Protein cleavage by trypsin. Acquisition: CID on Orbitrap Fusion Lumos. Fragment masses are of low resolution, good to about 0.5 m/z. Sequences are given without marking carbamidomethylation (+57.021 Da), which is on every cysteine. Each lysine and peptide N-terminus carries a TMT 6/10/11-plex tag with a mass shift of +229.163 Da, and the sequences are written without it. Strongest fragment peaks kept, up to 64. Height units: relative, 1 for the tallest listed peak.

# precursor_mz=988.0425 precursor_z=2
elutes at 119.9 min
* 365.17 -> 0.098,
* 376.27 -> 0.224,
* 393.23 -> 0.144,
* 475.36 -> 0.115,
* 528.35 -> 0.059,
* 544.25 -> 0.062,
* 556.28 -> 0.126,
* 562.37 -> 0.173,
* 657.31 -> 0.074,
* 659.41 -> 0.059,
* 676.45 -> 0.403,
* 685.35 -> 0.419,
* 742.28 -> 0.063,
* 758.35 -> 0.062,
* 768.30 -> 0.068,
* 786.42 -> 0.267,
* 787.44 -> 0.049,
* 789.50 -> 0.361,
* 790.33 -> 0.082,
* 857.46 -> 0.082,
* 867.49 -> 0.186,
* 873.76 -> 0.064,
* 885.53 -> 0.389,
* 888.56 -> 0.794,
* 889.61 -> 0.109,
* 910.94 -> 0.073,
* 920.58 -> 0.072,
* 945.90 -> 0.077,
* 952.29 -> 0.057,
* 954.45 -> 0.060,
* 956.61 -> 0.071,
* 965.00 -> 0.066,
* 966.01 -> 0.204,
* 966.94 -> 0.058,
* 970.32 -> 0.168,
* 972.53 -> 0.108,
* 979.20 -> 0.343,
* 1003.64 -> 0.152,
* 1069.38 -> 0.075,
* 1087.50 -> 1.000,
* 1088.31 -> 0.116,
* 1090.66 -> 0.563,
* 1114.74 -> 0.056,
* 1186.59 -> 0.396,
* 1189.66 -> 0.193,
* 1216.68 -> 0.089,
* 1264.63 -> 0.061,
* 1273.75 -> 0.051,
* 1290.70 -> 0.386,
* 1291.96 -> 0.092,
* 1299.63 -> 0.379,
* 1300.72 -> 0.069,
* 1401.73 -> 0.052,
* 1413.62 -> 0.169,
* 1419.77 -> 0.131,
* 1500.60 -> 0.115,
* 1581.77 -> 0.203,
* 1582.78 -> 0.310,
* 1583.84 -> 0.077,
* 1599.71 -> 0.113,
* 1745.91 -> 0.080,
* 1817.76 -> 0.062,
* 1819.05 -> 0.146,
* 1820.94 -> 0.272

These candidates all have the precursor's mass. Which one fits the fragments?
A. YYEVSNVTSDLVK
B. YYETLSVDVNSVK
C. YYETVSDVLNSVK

C = YYETVSDVLNSVK. b and y ions matched in the spectrum: 11 for A, 16 for B and 24 for C.

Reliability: very strong
Ions assigned: 365.17 = a1, 376.27 = y1, 393.23 = b1, 475.36 = y2, 528.35 = a2, 556.28 = b2, 562.37 = y3, 657.31 = a3, 659.41 = y4-17, 676.45 = y4, 685.35 = b3, 758.35 = a4, 768.30 = b4-18, 786.42 = b4, 787.44 = b4 iso1, 789.50 = y5, 790.33 = y5 iso1, 857.46 = a5, 867.49 = b5-18, 885.53 = b5, 888.56 = y6, 889.61 = y6 iso1, 954.45 = b6-18, 972.53 = b6, 979.20 = precursor-18^2+, 1003.64 = y7, 1069.38 = b7-18, 1087.50 = b7, 1088.31 = b7 iso1, 1090.66 = y8, 1186.59 = b8, 1189.66 = y9, 1273.75 = y10-17, 1290.70 = y10, 1299.63 = b9, 1300.72 = b9 iso1, 1401.73 = y11-18, 1413.62 = b10, 1419.77 = y11, 1500.60 = b11, 1581.77 = b12-18, 1582.78 = y12, 1583.84 = y12 iso1, 1599.71 = b12